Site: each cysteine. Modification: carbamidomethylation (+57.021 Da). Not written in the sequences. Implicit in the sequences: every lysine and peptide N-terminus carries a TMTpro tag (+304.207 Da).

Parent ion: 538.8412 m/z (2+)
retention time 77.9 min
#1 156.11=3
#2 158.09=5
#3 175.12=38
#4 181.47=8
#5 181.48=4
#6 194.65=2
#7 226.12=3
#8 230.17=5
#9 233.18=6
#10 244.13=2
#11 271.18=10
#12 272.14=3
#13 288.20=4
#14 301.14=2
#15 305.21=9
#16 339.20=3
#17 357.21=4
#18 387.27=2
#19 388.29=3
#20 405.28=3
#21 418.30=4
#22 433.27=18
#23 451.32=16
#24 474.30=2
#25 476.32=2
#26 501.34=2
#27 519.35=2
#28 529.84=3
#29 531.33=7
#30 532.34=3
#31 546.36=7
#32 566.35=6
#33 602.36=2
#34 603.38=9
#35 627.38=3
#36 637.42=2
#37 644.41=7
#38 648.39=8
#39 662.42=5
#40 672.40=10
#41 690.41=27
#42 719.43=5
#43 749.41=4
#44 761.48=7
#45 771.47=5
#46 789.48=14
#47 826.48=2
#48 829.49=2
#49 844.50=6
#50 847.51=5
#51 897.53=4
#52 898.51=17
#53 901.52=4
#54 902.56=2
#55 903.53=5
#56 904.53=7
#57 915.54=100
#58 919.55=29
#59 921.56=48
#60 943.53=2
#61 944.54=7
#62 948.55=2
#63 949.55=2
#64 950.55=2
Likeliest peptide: QIGSVIR, very high, 99%
Modified residues: only the fixed ones; Elemental formula: C41[13C]7H86N12[15N]2O13; Calculated monoisotopic mass: 1075.6674 Da; Error: +0.4 ppm; Matched intensity: 38%; Backbone bonds with an ion: 6 of 6; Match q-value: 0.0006; Precursor neutral mass: 1075.668 Da
Peak assignments: 175.12 (y1) | 288.20 (y2) | 387.27 (y3) | 474.30 (y4) | 531.33 (y5) | 644.41 (y6) | 433.27 (b1) | 546.36 (b2) | 603.38 (b3) | 690.41 (b4) | 789.48 (b5) | 902.56 (b6) | 158.09 (y1-NH3) | 271.18 (y2-NH3) | 627.38 (y6-NH3) | 672.40 (b4-H2O) | 771.47 (b5-H2O) | 405.28 (a1) | 662.42 (a4) | 761.48 (a5) | 529.84 (precursor-H2O^2+) | 226.12 (internal GSV-H2O) | 244.13 (internal GSV) | 357.21 (internal IGSV) | 305.21 (intact tag)

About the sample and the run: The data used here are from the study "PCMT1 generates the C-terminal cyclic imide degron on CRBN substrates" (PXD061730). Species listed for the study: Homo sapiens and Mus musculus. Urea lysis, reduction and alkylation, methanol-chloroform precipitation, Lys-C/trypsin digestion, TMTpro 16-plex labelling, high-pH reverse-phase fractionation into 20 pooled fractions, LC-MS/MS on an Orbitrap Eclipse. Conditions of this sample: run type: fraction series; material: hippocampus; tmt channels: wild type and Crbn knockout mice (4 each); fraction: 14. The peptides result from digestion with trypsin. The instrument in this experiment was Orbitrap Eclipse; ions were fragmented by HCD.